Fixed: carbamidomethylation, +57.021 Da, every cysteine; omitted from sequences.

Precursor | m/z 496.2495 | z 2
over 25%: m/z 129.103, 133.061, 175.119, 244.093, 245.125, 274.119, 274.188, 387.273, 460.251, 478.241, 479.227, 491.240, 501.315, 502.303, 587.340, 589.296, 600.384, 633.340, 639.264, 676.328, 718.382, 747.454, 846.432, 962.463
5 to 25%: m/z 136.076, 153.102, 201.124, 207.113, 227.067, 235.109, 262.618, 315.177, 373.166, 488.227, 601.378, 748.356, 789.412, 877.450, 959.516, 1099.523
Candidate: SWMPTLEK (strong)
Explained intensity: 16% | Cleavages seen: 2 of 7 | From protein: AAA+ ATPase domain-containing protein (g.36594, A0A1B6F584) | Neutral mass: 990.484 Da
Matched peaks: 129.103 -> y1-H2O, 274.119 -> b2, 587.340 -> y5, 718.382 -> y6
Probably mixed in: GALTGQLGLSEGEVR/3 at m/z 496.27, with 175.119 -> y1, 274.188 -> y2, 460.251 -> y4, 589.296 -> y5, 676.328 -> y6, 789.412 -> y7, 846.432 -> y8, 959.516 -> y9

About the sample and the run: The study traces how sperm conjugation evolved across arthropods and uses comparative proteomics of spermatostyles (sperm conjugate structures) from true bugs to test for molecular convergence with beetles. Spermatostyles pooled from several males were prepared in two replicate samples per species, each split into four gel slices. The digestion used trypsin. Acquisition was done on Orbitrap Fusion Lumos.